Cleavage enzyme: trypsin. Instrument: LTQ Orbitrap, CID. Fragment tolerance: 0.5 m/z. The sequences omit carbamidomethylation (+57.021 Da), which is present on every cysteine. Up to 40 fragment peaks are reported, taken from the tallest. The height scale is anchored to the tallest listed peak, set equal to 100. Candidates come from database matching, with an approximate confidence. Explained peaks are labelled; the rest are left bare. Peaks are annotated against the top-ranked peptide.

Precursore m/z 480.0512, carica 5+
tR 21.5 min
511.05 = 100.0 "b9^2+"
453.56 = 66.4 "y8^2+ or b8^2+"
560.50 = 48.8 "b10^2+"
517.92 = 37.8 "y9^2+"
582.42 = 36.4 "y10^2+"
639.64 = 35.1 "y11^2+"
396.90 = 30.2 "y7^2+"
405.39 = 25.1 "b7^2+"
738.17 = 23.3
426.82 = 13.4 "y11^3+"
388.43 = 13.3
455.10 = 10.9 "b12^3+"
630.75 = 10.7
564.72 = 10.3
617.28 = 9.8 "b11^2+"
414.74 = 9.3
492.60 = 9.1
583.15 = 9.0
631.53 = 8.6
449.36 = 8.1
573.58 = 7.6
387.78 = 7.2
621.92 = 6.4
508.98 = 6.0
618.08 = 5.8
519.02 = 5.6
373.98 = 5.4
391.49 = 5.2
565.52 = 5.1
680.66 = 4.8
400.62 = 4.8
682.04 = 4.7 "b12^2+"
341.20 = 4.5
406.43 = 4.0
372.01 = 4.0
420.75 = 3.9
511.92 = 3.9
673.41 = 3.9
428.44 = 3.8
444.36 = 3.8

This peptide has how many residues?
It contains 21 residues.

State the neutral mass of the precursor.
Applying (m/z − 1.00728) × 5 yields 2395.220 Da.

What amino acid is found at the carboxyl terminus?
Arginine, i.e. R.

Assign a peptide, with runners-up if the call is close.
HRPGPYTPNVNEEIQVGHVPR, confident